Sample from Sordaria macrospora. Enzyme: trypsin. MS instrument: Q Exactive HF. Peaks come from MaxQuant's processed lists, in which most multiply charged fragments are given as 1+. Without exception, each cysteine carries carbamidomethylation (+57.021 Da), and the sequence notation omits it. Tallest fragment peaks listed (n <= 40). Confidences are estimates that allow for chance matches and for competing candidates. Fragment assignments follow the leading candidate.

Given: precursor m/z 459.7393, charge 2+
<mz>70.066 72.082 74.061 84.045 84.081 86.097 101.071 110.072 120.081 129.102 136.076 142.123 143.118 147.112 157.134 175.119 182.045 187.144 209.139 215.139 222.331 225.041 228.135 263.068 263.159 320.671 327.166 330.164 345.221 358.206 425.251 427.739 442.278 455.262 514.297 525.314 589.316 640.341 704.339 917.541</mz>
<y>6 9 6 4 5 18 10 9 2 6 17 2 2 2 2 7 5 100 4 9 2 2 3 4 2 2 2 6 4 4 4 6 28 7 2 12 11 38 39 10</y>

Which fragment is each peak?
* 175.12 = y1
* 345.22 = y3
* 442.28 = y4
* 589.32 = y5
* 704.34 = y6
* 215.14 = b2
* 330.16 = b3
* 425.25 = y4-NH3
* 525.31 = y5-CH4SO
* 640.34 = y6-CH4SO
* 74.06 = a1
* 187.14 = a2
* 427.74 = precursor-CH4SO++
* 263.07 = internal DM(ox)
* 70.07 = immonium P
* 86.10 = immonium L/I

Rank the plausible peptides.
TIDM(ox)PGLR
How sure: almost certain